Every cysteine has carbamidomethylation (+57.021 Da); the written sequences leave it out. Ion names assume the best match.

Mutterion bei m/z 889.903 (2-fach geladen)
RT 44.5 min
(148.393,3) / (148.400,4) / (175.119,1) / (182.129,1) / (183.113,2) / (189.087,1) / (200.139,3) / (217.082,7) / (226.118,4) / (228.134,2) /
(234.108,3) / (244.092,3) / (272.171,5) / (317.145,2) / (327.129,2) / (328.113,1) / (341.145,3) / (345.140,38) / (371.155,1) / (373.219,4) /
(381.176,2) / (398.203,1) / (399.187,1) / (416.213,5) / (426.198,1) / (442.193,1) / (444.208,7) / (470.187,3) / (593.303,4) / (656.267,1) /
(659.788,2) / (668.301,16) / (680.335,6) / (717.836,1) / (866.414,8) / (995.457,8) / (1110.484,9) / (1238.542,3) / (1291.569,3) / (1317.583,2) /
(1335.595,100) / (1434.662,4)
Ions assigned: y1 at 175.119 | y2 at 272.171 | y3 at 373.219 | y5 at 593.303 | y6 at 680.335 | y7 at 866.414 | y8 at 995.457 | y9 at 1110.484 | y10 at 1238.542 | y11 at 1335.595 | y11^2 at 668.301 | y12 at 1434.662 | y12^2 at 717.836 | b2 at 217.082 | b3 at 345.140 | b4 at 444.208 | y11-H2O at 1317.583 | y11-NH3^2 at 659.788 | b3-H2O at 327.129 | b3-NH3 at 328.113 | b4-H2O at 426.198 | a2 at 189.087 | a3 at 317.145 | a4 at 416.213 | QV-CO internal at 200.139 | PQ internal at 226.118 | QV internal at 228.134 | DQ internal at 244.092 | PQD internal at 341.145 | PQDE internal at 470.187 | PQDEW internal at 656.267
Best candidate: TDQVPQDEWSGYTPR
P(correct): 99%
PTMs: none
Chemical formula: C77H111N21O28
Bond coverage: 12 of 14
Species: Mus musculus
Measured neutral mass: 1777.791 Da
Residues whose order the peaks leave open: T1-D2, G11-Y12

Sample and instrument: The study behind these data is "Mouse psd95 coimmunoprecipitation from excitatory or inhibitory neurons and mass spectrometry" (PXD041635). The sample was taken from Mus musculus. Sample details: genotype: PSD95-GFP knock-in, Cre in CaMKII excitatory neurons; neuron type: excitatory; extract: GFP nanobody pull-down of PSD95 complexes. Protein cleavage by trypsin. For these measurements the instrument was LTQ and fragmentation was done by HCD.